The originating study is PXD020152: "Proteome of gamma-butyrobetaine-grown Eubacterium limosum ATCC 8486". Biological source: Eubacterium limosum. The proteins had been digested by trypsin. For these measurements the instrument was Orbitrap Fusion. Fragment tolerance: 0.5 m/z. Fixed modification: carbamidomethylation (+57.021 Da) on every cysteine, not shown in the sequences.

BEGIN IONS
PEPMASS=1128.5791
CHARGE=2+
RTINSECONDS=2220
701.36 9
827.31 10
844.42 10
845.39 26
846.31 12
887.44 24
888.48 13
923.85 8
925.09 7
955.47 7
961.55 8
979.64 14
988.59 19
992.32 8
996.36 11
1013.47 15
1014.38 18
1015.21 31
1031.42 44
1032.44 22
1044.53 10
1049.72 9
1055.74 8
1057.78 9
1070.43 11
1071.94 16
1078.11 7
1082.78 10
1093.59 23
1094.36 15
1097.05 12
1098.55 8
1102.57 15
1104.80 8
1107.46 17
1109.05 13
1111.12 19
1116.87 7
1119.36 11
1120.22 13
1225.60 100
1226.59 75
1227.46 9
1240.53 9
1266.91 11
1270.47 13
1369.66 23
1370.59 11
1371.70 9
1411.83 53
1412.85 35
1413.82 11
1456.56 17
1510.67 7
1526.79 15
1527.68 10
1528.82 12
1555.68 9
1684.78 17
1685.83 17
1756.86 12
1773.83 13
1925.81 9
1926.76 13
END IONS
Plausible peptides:
* NIASDAGTDWPQLSVEQIIAK, probability 0.99
Chemical formula: C99H158N26O34 | Explained intensity: 60% | Backbone bonds with an ion: 9 of 20 | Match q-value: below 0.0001 | Measured neutral mass: 2255.144 Da | Stretches of unproven order: N1-I2, S4-T8, P11-L13, E16-I18, I19-K21
Explained peaks:
* 701.36 = y6
* 887.44 = y8
* 1225.60 = y11
* 1411.83 = y12
* 1526.79 = y13
* 979.64 = y18²⁺
* 1015.21 = y19²⁺
* 845.39 = b9
* 1031.42 = b10
* 1369.66 = b13
* 1456.56 = b14
* 1555.68 = b15
* 1925.81 = b18
* 827.31 = b9-H2O
* 1013.47 = b10-H2O
* 1014.38 = b10-NH3
* 1684.78 = b16 or y15
* 1119.36 = parent-H2O²⁺
* 846.31 = b9 isotope
* 888.48 = y8 isotope
* 1032.44 = b10 isotope
* 1226.59 = y11 isotope
* 1370.59 = b13 isotope
* 1412.85 = y12 isotope
* 1527.68 = y13 isotope
* 1926.76 = b18 isotope